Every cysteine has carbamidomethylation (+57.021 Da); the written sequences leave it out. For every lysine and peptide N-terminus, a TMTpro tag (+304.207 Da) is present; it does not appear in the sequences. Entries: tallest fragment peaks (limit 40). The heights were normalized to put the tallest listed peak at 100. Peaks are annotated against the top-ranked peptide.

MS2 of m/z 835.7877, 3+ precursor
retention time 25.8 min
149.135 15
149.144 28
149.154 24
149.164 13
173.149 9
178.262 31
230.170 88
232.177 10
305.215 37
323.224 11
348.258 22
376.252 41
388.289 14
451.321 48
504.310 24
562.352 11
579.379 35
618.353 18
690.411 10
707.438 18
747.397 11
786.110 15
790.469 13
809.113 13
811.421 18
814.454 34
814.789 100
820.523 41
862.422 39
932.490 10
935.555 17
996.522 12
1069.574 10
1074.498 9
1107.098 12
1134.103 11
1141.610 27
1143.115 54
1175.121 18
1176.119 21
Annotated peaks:
intact tag	305.215
a_1	348.258
b_1	376.252
y_1	451.321
b_2	504.310
y_2-NH3	562.352
y_2	579.379
b_3	618.353
y_3-NH3	690.411
y_3	707.438
b_4	747.397
EKDL internal	790.469
prec-CH4SO 3+	814.454
y_4	820.523
b_5	862.422
y_5	935.555
b_7-CH4SO	1074.498
Best candidate: AQNEDM(+15.99)EKDLQQK
ID confidence: confident
Lower-ranked matches: none found
Modified residues: oxidation on M6
Calculated monoisotopic mass: 2504.3362 Da
Mass error: +2.0 ppm
Cleavages seen: 10 of 12
From protein: Laminin subunit alpha-2 (Lama2, Q60675)
Residues: 1759-1771
Measured neutral mass: 2504.341 Da
Residues the ladder does not order: M6-K8

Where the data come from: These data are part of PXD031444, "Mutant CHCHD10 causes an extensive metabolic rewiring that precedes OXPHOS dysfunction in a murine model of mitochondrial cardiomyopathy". Sample organism: Mus musculus. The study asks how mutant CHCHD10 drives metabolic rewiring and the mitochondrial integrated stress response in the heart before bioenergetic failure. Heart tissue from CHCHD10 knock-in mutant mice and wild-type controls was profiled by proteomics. The sample: material: heart. Digestion protease: trypsin. For these measurements the instrument was Orbitrap Fusion Lumos and fragmentation was done by HCD.